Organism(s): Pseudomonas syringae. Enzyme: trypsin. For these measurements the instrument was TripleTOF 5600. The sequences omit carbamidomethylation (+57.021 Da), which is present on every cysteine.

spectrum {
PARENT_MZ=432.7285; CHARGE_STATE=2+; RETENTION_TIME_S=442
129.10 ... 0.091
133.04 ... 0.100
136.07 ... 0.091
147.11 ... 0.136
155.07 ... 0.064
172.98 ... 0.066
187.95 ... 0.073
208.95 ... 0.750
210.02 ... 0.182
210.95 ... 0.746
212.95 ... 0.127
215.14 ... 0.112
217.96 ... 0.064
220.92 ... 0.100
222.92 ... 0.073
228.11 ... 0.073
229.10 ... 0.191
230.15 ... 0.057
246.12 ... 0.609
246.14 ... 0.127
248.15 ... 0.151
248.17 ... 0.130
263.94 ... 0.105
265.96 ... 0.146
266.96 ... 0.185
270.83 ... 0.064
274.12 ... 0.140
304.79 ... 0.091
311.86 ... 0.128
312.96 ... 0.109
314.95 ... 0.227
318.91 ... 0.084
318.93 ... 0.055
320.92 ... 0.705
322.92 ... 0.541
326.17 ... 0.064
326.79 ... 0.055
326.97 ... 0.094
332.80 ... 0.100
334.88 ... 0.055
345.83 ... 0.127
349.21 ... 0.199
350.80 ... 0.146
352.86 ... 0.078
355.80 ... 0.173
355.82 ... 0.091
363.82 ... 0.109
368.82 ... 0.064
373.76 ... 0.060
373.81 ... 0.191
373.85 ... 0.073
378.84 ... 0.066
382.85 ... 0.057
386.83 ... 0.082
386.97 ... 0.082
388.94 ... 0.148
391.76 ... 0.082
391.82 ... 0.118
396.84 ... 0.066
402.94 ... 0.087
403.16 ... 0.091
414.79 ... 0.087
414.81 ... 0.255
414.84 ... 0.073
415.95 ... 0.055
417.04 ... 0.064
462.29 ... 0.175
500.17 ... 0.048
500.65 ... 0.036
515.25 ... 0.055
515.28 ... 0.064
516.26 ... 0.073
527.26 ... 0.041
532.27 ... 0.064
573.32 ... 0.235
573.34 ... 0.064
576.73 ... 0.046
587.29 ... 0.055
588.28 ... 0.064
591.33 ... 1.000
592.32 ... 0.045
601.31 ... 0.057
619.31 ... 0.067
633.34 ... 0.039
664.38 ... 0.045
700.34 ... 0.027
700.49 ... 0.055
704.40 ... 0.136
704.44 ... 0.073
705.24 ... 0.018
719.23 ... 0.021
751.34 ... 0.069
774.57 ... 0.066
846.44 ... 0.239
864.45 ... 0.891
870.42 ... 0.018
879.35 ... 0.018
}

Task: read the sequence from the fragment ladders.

The precursor at m/z 432.7285 with charge 2+ has a neutral mass of 863.442 Da.

Reading from the C-terminal end, the y series starts at water plus a proton (19.018):
y1 147.11: +128.09 = K
y3 349.21: +202.10 = maybe T + T
y4 462.29: +113.08 = L/I
y5 591.33: +129.04 = E
MH+ exceeds the last y ion by 273.12, corresponding to a gap, perhaps C(+57.02) + L/I, or S + W

b ladder as read from the N-terminus, with a proton (1.007) as the base:
b2 274.12: +273.11 = a gap, perhaps C(+57.02) + L/I, or S + W
b3 403.16: +129.04 = E

Partial sequence: <gap 273.11>EL<gap 202.10>K. L = Leu or Ile.

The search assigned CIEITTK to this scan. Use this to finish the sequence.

273.11: C[Carbamidomethyl]I, 273.115 by calculation
202.10: TT, 202.095 by calculation
Total: 863.442 Da calculated, 863.442 Da from the precursor.

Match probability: 85%
Fragment ions: 133.04: a1; 147.11: y1; 230.15: y2-H2O; 246.12: a2; 274.12: b2; 349.21: y3; 403.16: b3; 462.29: y4; 573.32: y5-H2O; 591.33: y5; 700.34: b6-H2O; 864.45: prec